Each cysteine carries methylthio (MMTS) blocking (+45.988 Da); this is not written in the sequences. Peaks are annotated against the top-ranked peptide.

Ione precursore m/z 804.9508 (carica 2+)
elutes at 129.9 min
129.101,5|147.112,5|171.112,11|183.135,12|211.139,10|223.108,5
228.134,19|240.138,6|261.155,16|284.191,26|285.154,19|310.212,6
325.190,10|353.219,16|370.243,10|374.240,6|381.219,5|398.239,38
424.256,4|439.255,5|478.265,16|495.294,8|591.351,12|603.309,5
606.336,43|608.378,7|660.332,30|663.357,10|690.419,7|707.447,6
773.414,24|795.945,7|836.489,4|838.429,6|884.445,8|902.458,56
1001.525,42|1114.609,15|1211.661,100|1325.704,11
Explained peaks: 147.112 y1 +K | 261.155 y2 +N | 374.240 y3 +I | 603.309 y5 +ND | 660.332 y6 +G | 773.414 y7 +L | 902.458 y8 +E | 1001.525 y9 +V | 1114.609 y10 +L | 1211.661 y11 +P | 606.336 y11^2 | 1325.704 y12 +N | 663.357 y12^2 | 171.112 b2 +LG | 398.239 b4 +LN | 495.294 b5 +P | 608.378 b6 +L | 707.447 b7 +V | 836.489 b8 +E | 129.101 y1-H2O | 884.445 y8-H2O | 478.265 b5-NH3 | 591.351 b6-NH3 | 690.419 b7-NH3 | 370.243 a4 | 795.945 parent-H2O^2 | 228.134 LN internal | 285.154 GLN internal | 310.212 PLV internal | 424.256 NPLV internal | 439.255 PLVE internal
Peptide call: LGLNPLVELGNDINK
Chance of being right: 99%
Chemical formula: C71H121N19O23; Theoretical neutral mass: 1607.8883 Da; Precursor mass error: -0.8 ppm; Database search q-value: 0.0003; Organism: Heligmosomoides polygyrus; Precursor neutral mass: 1607.887 Da

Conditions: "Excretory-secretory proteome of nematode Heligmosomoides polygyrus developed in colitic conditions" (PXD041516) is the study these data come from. The biological source of the sample is Heligmosomoides polygyrus bakeri. Proteins were proteolysed with trypsin. Note that the instrument was LTQ Orbitrap Elite.